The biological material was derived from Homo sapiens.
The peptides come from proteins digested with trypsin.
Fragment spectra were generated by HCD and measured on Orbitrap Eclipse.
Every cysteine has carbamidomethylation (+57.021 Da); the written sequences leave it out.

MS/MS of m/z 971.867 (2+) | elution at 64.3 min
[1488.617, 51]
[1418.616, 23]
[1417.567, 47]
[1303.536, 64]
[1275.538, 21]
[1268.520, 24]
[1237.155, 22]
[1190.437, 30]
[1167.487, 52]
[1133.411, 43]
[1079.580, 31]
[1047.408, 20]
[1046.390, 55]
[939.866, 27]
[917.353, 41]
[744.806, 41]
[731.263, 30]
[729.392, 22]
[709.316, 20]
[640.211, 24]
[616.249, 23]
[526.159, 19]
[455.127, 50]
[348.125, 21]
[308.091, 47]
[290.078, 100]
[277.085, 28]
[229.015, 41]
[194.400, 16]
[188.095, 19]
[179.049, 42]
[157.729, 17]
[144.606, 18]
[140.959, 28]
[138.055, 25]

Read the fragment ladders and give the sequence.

Neutral mass 1941.719 Da (precursor m/z 971.867, 2+).

In the y series, reading runs from the C-terminus and begins at water plus a proton (19.018):
y1 179.049: +160.031 = C(+57.02)
y2 308.091: +129.042 = E
y3 455.127: +147.036 = M(+15.99)
y4 526.159: +71.032 = A
y5 640.211: +114.052 = N
Subtracting the last y ion from MH+: 1302.52 = a gap of unknown composition

b series (read from the N-terminus; start 1.007, a proton):
b? 616.249: +615.242 = a gap of unknown composition
b? 731.263: +115.014 = D
b? 917.353: +186.090 = W
b? 1046.390: +129.037 = E
b? 1133.411: +87.021 = S
b? 1190.437: +57.026 = G
b? 1303.536: +113.099 = L/I
b? 1417.567: +114.031 = N
b? 1488.617: +71.050 = A
Going from the last b ion to the whole peptide (MH+ minus water): 436.10 = a gap of unknown composition

Result: [gap 615.242]DWESGLNAM(ox)EC, incomplete where a mass is shown. L is written for L/I.

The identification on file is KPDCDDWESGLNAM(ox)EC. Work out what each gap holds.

615.242 = KPDC(cam)D (calculated 615.232)
Total: 1941.718 Da calculated, 1941.719 Da from the precursor.

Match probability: 99%
What each peak is: {"179.049": "y1+", "277.085": "int(M(ox)E)", "290.078": "y2-H2O+", "308.091": "y2+", "348.125": "int(AM(ox)E)", "455.127": "y3+", "526.159": "y4+", "616.249": "b5+", "640.211": "y5+", "731.263": "b6+", "744.806": "b13++", "917.353": "b7+", "939.866": "precursor-CH4SO++", "1046.390": "b8+", "1133.411": "b9+", "1190.437": "b10+", "1275.538": "a11+", "1303.536": "b11+", "1417.567": "b12+", "1488.617": "b13+"}